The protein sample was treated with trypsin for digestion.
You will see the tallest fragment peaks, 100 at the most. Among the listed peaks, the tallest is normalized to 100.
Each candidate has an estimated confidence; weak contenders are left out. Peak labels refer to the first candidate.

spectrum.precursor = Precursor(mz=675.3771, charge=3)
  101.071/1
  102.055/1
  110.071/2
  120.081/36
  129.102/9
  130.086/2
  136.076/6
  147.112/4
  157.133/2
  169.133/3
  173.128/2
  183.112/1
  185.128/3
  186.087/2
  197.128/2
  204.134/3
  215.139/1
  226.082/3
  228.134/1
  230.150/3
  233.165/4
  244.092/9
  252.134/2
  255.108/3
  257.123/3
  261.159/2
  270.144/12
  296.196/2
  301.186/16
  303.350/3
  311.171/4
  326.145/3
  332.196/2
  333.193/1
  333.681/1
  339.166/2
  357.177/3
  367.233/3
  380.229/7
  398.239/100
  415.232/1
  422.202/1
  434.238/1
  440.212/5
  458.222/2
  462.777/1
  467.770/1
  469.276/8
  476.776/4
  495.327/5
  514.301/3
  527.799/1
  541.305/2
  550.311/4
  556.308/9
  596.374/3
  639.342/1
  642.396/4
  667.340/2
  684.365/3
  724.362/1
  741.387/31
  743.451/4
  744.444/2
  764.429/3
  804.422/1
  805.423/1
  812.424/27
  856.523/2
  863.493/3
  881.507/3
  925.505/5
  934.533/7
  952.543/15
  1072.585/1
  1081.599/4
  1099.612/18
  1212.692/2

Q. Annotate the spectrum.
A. y1 at 147.112, y2 at 204.134, y3 at 301.186, y4 at 398.239, y5 at 469.276, y6 at 556.308, y7 at 684.365, y8 at 741.387, y9 at 812.424, y10 at 925.505, y11 at 1072.585, b2 at 244.092, b3 at 357.177, b4 at 458.222, b8 at 881.507, b9 at 952.543, b9++ at 476.776, b10 at 1099.612, b10++ at 550.311, b11 at 1212.692, y1-H2O at 129.102, y1-NH3 at 130.086, y4-H2O at 380.229, y6-NH3++ at 270.144, y7-NH3 at 667.340, y8-NH3 at 724.362, b2-H2O at 226.082, b3-H2O at 339.166, b4-H2O at 440.212, b7-H2O at 764.429, b8-H2O at 863.493, b9-H2O at 934.533, b9-H2O++ at 467.770, b10-H2O at 1081.599, b10-H2O++ at 541.305, a1 at 102.055, internal-IA-CO at 157.133, internal-PV-CO at 169.133, internal-IA at 185.128, internal-GQ at 186.087, internal-PV at 197.128, internal-IT at 215.139, internal-NI at 228.134, internal-TK at 230.150, internal-FI-CO at 233.165, internal-PPG at 252.134, internal-AGQ at 257.123, internal-FI at 261.159, internal-PVV at 296.196, internal-AFI at 332.196, internal-PVVA at 367.233, internal-PVVAF at 514.301, Imm-Q at 101.071, Imm-F at 120.081

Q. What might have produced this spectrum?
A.
  ENITKPVVAFIAGQSAPPGK - confident, 99%

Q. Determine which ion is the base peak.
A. You are looking at y4 at m/z 398.239, which corresponds to the last 4 residues (PPGK), charge 1+.

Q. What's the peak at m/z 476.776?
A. m/z 476.776 is assigned as b9++, that is, the first 9 residues (ENITKPVVA), charge 2+.

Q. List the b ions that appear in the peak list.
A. b2, b3, b4, b8, b9, b10 and b11.

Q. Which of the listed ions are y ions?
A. y1, y2, y3, y4, y5, y6, y7, y8, y9, y10 and y11.